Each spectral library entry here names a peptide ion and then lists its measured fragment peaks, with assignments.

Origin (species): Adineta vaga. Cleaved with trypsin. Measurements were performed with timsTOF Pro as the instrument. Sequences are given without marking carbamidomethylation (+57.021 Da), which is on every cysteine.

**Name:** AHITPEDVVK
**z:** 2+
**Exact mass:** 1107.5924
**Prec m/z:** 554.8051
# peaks
209.093[13]
209.104[12] b2
223.154[9]
251.155[4]
258.109[5]
275.081[6]
283.175[5]
285.106[5]
322.188[25] b3
323.201[6]
342.129[22] PED internal
344.140[4]
345.251[14] y3
372.096[4]
372.132[7]
373.084[12]
380.232[7]
382.685[7] b7++
390.109[12]
402.236[5]
405.181[4]
413.204[10]
423.237[20] b4
441.203[16] PEDV internal
443.178[7] TPED internal
460.276[14] y4
477.242[7]
487.160[5]
494.263[6]
512.273[14]
514.258[5]
537.295[5]
538.282[27]
540.269[10] PEDVV internal
542.228[5]
542.249[24]
545.804[10] prec-H2O++
550.309[4]
580.274[4]
589.320[4] y5
590.371[8]
591.300[17]
594.317[22]
595.311[12]
605.294[5]
627.337[6]
632.351[4]
637.317[5]
641.313[15]
647.186[7]
655.328[16]
680.372[21]
682.360[4]
686.373[86] y6
692.327[7]
693.303[4]
722.326[5]
734.334[4]
743.393[6]
746.355[4] b7-H2O
754.341[41]
758.367[6]
764.360[39] b7
769.420[8] y7-H2O
779.429[5]
787.372[4]
787.419[100] y7
792.394[7]
806.461[8]
818.400[4]
835.431[13]
844.412[9]
850.385[4]
851.412[5]
866.457[5]
867.424[34]
881.476[20]
900.507[87] y8
906.493[9]
907.493[31]
919.503[5]
953.481[6]
962.499[15] b9
979.506[7]
980.508[14]
1037.566[30] y9
1077.565[68]
1093.579[9]
1108.609[52] prec
1263.671[5]
1359.743[26]
1456.782[22]
1456.791[70]
1507.795[10]
1561.854[7]
1570.837[5]
1724.838[31]
1742.820[4]
2717.490[9]
5000.000[21]
Conf.: confident

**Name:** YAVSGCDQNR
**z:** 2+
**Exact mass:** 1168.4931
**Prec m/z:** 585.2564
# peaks
207.113[4] a2
235.110[6] b2
244.170[3]
276.064[2] CD internal
285.203[2]
296.104[2]
335.180[2]
336.188[2]
336.200[2]
340.134[2]
358.174[2]
366.156[2]
369.107[2]
370.172[2]
372.196[3]
377.219[2]
382.208[3]
401.287[3]
410.167[2]
417.219[12] y3
421.209[7] b4
425.694[3]
436.180[2]
459.693[4] y8-NH3++
468.207[4] y8++
469.709[2]
471.227[2]
473.199[2]
474.170[2]
475.747[2]
480.205[2]
485.751[2]
487.291[2]
501.212[2]
510.216[2]
521.293[4]
532.250[11] y4
540.206[2]
541.247[3]
556.966[2]
557.783[2]
561.272[4]
563.804[2]
564.791[3]
565.252[2]
568.282[2]
569.739[2]
576.259[5]
576.780[2]
577.277[2]
587.305[2]
591.284[2]
601.298[2]
630.376[2]
636.258[2]
658.296[3]
659.285[2]
668.263[3]
683.253[4]
686.377[2]
692.279[10] y5
698.365[7]
732.279[3] y6-NH3
739.366[3]
743.378[6]
746.334[2]
749.269[2]
749.300[47] y6
749.314[4]
754.425[2]
775.422[2]
783.442[3]
809.308[2]
818.315[14] y7-H2O
827.429[2]
836.244[2]
836.303[3]
836.332[100] y7
838.404[3]
878.364[2]
881.404[4]
883.461[3]
884.456[3]
901.500[2]
911.359[5]
911.509[2]
918.378[2] y8-NH3
919.375[3]
935.362[2]
935.400[45] y8
941.467[2]
983.487[3]
989.435[4]
1006.439[18] y9
1011.589[2]
1041.443[2]
1132.499[6]
1151.473[14]
1168.536[11]
1169.607[4]
Conf.: confident

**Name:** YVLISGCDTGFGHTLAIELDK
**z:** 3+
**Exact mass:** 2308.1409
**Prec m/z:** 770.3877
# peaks
235.145[8] a2
262.140[1] y2
263.141[12] b2
357.210[1] y3-H2O
375.230[2] y3
376.224[16] b3
420.117[1] SGCD internal
443.306[1]
461.310[3] a4
486.257[1] y4-H2O
489.303[5] b4
504.269[5] y4
576.345[1] b5
577.344[2]
590.937[2]
599.668[1]
607.630[1]
610.964[1]
617.351[5] y5
645.313[3] y18+++
646.346[1]
650.850[6] y12++
677.676[1]
680.776[1]
684.014[5]
688.389[6] y6
690.342[2]
695.019[1]
701.805[1]
707.264[1]
716.037[1] y20+++
724.819[2]
743.426[1]
751.063[1]
751.724[1]
756.833[1]
761.325[3]
765.370[1]
765.726[1]
799.388[1]
801.476[4] y7
807.106[1]
813.408[2]
819.806[1]
836.159[1]
837.403[2]
838.323[1]
847.429[2]
865.921[1]
876.456[1]
902.428[6] y17-NH3++
902.517[8] y8
906.422[2]
910.885[3]
914.465[2]
917.398[1]
920.427[1]
925.425[2]
933.959[1]
951.464[1]
958.468[2] y18-H2O++
967.433[2]
969.444[2]
970.958[2]
985.822[1]
991.489[2]
992.170[2]
1000.494[2]
1015.006[2] y19-H2O++
1025.493[2]
1039.574[3] y9
1055.447[1]
1065.489[1]
1096.597[7] y10
1145.507[1]
1401.741[5] y13
1514.737[3]
1516.735[2]
1523.713[2]
1542.741[5]
1542.786[3]
1543.769[2]
1676.793[5] y15
1733.814[31] y16
1802.849[7] y17-H2O
1820.849[89] y17
1933.934[47] y18
2047.017[100] y19
2047.024[8]
2146.076[5] y20
2165.144[3]
2291.154[3]
2307.085[4]
2308.154[12]
2311.198[6]
2313.088[4]
4104.738[1]
4481.550[2]
4614.276[9]
5000.000[18]
Conf.: confident

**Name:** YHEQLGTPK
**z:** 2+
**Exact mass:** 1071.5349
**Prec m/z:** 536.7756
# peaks
228.115[2]
244.166[13] y2
273.132[6] a2
284.103[8]
301.130[22] b2
301.186[2]
345.214[3] y3
364.204[2]
377.158[2]
384.215[2]
387.206[2]
402.233[4] y4
403.179[2]
410.202[2]
422.239[2]
422.736[4]
428.711[2]
430.172[15] b3
431.238[2]
447.201[2]
448.258[3]
455.768[2]
470.590[2]
481.259[2]
488.753[2]
497.310[3] y5-H2O
498.215[2]
501.240[2]
502.930[2]
506.692[2]
508.250[4] HEQL internal
510.259[2]
511.248[3]
514.264[1]
515.324[6] y5
518.756[4]
527.772[5] prec-H2O++
528.269[16]
528.785[3]
530.308[2]
558.235[11] b4
565.276[2]
571.234[2]
572.279[2]
573.318[4]
584.631[2]
607.358[3]
625.365[6] y6-H2O
626.354[6] y6-NH3
627.300[5]
643.321[2] a5
643.349[3]
643.381[15] y6
648.314[12]
666.324[6]
671.316[5] b5
671.380[3]
700.343[3] a6
705.389[4]
706.859[1]
711.313[4] b6-NH3
716.306[2]
719.376[2]
728.334[11] b6
728.396[4]
745.365[7]
754.411[20] y7-H2O
760.395[9]
764.381[2]
766.346[2]
771.428[3]
772.422[56] y7
782.403[2]
783.370[2]
784.351[5]
801.385[6] a7
803.396[2]
811.375[14] b7-H2O
813.366[4]
826.432[2]
829.385[10] b7
829.408[2]
847.427[3]
865.451[2]
865.455[4]
889.440[5]
891.477[9] y8-H2O
892.470[3]
900.445[2]
909.472[8]
909.481[44] y8
917.451[3]
970.469[2]
1028.542[6]
1057.565[4]
1071.459[5]
1072.548[100] prec
1185.654[5]
4835.676[4]
5000.000[3]
Conf.: confident